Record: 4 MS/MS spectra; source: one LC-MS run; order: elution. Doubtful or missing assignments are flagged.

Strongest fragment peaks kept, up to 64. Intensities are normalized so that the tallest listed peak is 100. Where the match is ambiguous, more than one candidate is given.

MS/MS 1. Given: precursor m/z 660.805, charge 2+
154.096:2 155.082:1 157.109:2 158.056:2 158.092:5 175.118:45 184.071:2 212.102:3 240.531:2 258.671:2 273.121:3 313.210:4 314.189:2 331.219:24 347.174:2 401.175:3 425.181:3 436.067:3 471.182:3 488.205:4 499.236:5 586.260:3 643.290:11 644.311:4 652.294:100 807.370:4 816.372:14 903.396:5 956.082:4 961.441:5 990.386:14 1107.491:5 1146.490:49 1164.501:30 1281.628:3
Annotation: 175.118 y1, 1164.501 y13, 499.236 b7, 816.372 b10, 903.396 b11, 1146.490 b13, 157.109 y1-18, 158.092 y1-17, 273.121 y2-17, 401.175 y3-17, 488.205 y4-17, 652.294 parent-17^2, 155.082 int GP, 212.102 int GGP
Rank 1: RGGGGGGPGYSQDR
Confidence in the match: 0.90
Mods: none; Monoisotopic mass: 1319.5967 Da; Precursor neutral mass: 1319.595 Da; Cleavage: one end was not made by the enzyme

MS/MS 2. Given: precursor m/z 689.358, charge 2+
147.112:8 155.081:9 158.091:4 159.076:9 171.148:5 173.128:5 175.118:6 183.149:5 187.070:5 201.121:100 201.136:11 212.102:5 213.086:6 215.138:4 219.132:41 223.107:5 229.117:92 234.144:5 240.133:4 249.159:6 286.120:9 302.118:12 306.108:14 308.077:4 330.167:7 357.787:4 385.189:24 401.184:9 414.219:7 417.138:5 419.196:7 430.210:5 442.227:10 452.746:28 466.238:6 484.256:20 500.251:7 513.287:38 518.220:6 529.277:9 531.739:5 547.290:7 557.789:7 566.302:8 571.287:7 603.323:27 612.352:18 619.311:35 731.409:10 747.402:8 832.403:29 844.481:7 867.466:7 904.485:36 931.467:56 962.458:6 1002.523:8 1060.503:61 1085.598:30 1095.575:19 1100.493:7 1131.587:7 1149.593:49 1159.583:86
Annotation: 219.132 y2, 603.323 y6, 731.409 y7, 844.481 y8, 1149.593 y11, 229.117 b2, 330.167 b3, 1060.503 b10, 1159.583 b11, 1085.598 y11-64, 1131.587 y11-18, 566.302 y11-18^2, 1095.575 b11-64, 571.287 b11-18^2, 201.121 a2, 155.081 int PG, 159.076 int TG, 286.120 int PGM, 306.108 int TGM[+15.9949], 385.189 int PGMV, 419.196 int TGM[+15.9949]I, 484.256 int PGMVV
Rank 1: VETGM[+15.9949]IKPGMVVT
Confidence in the match: 0.50
Lower-ranked matches: VETGMIKPGM[+15.9949]VVT (0.30); VETGMIKP[+15.9949]GMVVT (0.20)
The peaks do not settle the modification site.
Precursor neutral mass: 1376.701 Da

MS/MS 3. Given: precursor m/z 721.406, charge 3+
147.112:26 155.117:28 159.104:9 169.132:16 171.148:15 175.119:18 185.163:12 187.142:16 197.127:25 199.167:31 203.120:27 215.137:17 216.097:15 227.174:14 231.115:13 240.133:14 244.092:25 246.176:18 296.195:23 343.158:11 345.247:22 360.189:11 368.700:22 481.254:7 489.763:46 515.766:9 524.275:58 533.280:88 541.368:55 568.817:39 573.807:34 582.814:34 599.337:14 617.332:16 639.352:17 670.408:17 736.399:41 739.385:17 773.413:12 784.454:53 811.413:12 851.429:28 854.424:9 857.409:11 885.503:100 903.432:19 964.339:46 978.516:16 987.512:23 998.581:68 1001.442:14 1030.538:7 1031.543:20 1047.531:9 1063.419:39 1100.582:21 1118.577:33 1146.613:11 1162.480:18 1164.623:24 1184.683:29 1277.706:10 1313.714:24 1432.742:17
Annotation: 147.112 y1, 345.247 y3, 541.368 y5, 670.408 y6, 784.454 y7, 885.503 y8, 998.581 y9, 1184.683 y11, 1313.714 y12, 599.337 b5, 736.399 b6, 368.700 b6^2, 978.516 b8, 489.763 b8^2, 533.280 b9^2, 1164.623 b10, 582.814 b10^2, 1277.706 b11, 639.352 b11^2, 811.413 b14^2, 240.133 b2-18, 360.189 b6-17^2, 481.254 b8-17^2, 1047.531 b9-18, 524.275 b9-18^2, 1146.613 b10-18, 573.807 b10-18^2, 851.429 b15-17^2, 169.132 int PV-28, 187.142 int LT-28, 197.127 int PV, 215.137 int LT, 216.097 int TN, 227.174 int LL, 244.092 int NE, 296.195 int PVV
Rank 1: KELLDHLESVLTNEPVVVK
Confidence in the match: 0.99
Mods: none; Monoisotopic mass: 2161.1994 Da; Precursor neutral mass: 2161.196 Da; Cleavage: one end was not made by the enzyme

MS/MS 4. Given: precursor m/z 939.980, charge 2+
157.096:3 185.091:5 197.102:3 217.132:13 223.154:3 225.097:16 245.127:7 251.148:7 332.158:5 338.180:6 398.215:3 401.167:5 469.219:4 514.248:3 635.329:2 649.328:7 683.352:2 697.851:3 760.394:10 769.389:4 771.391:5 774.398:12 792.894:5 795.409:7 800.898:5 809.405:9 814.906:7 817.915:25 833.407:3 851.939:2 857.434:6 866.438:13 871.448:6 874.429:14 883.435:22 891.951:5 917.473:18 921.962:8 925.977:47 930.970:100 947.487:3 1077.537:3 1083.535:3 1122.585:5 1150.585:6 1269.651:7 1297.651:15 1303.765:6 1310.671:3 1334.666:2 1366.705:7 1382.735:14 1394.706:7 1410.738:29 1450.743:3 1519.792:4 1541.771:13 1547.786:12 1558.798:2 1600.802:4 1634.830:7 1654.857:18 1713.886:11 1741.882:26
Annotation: no assignments
Rank 1: none found
Precursor neutral mass: 1877.945 Da

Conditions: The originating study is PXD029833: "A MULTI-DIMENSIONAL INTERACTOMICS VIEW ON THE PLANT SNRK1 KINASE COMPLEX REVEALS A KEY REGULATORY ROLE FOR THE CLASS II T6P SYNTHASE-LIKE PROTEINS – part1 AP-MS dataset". Material from Arabidopsis thaliana was analysed. The protease used was trypsin.